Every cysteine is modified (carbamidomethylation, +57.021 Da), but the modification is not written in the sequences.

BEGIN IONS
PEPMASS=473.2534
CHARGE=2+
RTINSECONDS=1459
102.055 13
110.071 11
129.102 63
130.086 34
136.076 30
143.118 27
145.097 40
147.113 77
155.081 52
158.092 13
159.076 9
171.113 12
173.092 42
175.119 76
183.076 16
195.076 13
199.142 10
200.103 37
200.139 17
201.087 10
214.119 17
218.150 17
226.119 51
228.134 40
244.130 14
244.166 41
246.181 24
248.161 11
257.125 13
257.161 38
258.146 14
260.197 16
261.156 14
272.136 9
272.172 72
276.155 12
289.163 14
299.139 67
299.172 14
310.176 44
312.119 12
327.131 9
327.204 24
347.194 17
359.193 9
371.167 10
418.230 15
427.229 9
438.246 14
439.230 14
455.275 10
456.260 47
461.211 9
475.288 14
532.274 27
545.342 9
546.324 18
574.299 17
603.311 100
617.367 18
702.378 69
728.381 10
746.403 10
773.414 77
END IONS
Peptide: ATAVANAAEK
Confidence in the match: very high, 99%
Competing matches: -
PTMs: none
Precursor mass error: -0.5 ppm
Matched intensity: 43%
Cleavages seen: 8 of 9
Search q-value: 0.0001
Protein match: Myosin tail domain-containing protein (g.42324, A0A1B6GK22)
Position in protein: 516-525
Peak identities:
102.055 imm. E
129.102 y1-H2O
130.086 y1-NH3
145.097 a2
147.113 y1
155.081 b2-H2O
173.092 b2
226.119 b3-H2O
244.130 b3
257.125 ANA internal
258.146 y2-H2O
276.155 y2
347.194 y3
418.230 y4
532.274 y5
603.311 y6
702.378 y7
773.414 y8

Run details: Experimental condition: organism: Cuerna striata; material: spermatostyles (pooled from several males); extract: SDS-PAGE gel slice, in-gel tryptic digest; fraction: gel slice 2. The protease here was trypsin. The instrument used was Orbitrap Fusion Lumos.